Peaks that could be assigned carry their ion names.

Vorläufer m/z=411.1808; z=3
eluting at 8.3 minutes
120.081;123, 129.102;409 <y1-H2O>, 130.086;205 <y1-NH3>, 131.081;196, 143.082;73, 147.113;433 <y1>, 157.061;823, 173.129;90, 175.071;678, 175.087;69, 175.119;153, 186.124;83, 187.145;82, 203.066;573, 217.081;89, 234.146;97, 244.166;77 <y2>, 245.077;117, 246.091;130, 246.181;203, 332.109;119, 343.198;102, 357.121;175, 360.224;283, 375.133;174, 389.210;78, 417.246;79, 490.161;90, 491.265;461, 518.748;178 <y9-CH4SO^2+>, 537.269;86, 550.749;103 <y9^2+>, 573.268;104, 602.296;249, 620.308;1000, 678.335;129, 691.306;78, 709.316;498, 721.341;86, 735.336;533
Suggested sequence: MPDM[+15.9949]HVNM[+15.9949]PK
Reliability: 75%
Next best: M[+15.9949]PDM[+15.9949]HVNMPK (confidence 10%)

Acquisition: The sample: strain: H9c2. Enzyme: trypsin. MS2 fragmentation method: HCD.